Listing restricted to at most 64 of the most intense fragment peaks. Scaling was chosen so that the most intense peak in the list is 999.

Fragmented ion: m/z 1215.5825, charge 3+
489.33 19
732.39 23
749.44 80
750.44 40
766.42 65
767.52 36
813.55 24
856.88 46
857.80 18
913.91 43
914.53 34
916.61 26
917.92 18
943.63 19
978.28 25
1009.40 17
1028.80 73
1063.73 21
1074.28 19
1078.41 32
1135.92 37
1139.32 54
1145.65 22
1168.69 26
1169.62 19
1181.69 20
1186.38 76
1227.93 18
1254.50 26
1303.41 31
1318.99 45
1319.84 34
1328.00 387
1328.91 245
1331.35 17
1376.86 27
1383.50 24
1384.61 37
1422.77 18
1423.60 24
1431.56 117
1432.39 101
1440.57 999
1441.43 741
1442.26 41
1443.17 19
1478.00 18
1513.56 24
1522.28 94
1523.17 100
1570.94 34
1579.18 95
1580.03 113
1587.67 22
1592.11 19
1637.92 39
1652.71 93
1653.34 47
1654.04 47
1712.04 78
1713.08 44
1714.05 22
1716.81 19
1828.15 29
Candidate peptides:
#1 NVQFNYPQPSVTDVTQNSFHN(+0.98)YFGGSEIVVAGK | 60%
#2 NVQFNYPQPSVTDVTQN(+0.98)SFHNYFGGSEIVVAGK | 20%
Precursor neutral mass: 3643.726 Da
Assigned peaks for the leading candidate:
1440.57 y27²⁺
1328.00 y25²⁺
1431.56 y27-H2O²⁺ or y27-NH3²⁺
1579.18 y29²⁺
1652.71 y30²⁺
749.44 b6-NH3
1186.38 y22²⁺
1028.80 y19²⁺
766.42 b6
856.88 y16²⁺
913.91 y17²⁺
750.44 b6-NH3 iso1
1384.61 b24-H2O²⁺
767.52 b6 iso1
916.61 y10
978.28 y18²⁺
813.55 y15²⁺
1063.73 y11
489.33 b4

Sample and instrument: Proteins were proteolysed with trypsin. Setup: LTQ Orbitrap Velos, CID. Fragment tolerance: 0.5 m/z.